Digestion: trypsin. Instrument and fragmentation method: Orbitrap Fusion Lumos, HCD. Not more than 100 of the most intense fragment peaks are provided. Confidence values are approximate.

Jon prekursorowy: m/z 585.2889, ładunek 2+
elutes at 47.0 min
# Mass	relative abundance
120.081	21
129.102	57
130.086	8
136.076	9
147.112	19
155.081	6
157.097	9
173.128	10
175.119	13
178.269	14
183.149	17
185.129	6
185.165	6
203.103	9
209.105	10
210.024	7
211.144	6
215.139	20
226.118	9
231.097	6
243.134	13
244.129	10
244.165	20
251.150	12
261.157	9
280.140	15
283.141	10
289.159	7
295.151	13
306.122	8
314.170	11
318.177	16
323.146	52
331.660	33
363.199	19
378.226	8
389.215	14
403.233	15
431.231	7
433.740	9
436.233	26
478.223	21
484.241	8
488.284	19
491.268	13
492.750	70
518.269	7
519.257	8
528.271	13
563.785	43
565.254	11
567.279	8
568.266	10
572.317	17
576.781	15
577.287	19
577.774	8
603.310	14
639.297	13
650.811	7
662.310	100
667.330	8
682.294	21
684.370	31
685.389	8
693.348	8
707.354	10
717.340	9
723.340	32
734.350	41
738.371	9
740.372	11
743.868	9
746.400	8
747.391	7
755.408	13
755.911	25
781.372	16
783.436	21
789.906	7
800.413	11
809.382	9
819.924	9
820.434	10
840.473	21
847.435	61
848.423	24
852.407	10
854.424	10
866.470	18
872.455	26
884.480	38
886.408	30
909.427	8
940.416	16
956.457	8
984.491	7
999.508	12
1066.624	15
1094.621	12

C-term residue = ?
Lysine (K)

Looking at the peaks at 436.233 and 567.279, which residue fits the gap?
The gap equals 131.046 and corresponds to methionine (M), which has a residue mass of 131.040.

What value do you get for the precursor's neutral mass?
1168.563 Da [(m/z − 1.00728) × 2].

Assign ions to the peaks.
147.112 y1 +K; 261.157 y2 +N; 318.177 y3 +G; 389.215 y4 +A; 488.284 y5 +V; 603.310 y6 +D; 734.350 y7 +M; 847.435 y8 +L; 984.491 y9 +H; 492.750 y9 2+; 528.271 y10 2+ +A; 323.146 b3 +[+43.0058]-AAH; 436.233 b4 +L; 567.279 b5 +M; 682.294 b6 +D; 781.372 b7 +V; 852.407 b8 +A; 909.427 b9 +G; 129.102 y1-H2O; 130.086 y1-NH3; 244.129 y2-NH3; 484.241 y9-NH3 2+; 519.257 y10-H2O 2+; 295.151 a3; 576.781 prec-NH3 2+; 577.287 prec-NH3 2+ M+1

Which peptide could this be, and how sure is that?
[+43.0058]-AAHLMDVAGNK
Confidence in the match: high, 85%

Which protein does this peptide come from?
Acyl-CoA dehydrogenase family member 10 (Acad10, Q8K370), residues 977 to 987; number of other genes with the same peptide: 1.

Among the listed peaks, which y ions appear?
y1, y2, y3, y4, y5, y6, y7, y8, y9 and y10.

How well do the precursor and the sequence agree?
The calculated value is m/z 585.2902, and the resulting error is -2.3 ppm.

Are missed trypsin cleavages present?
No.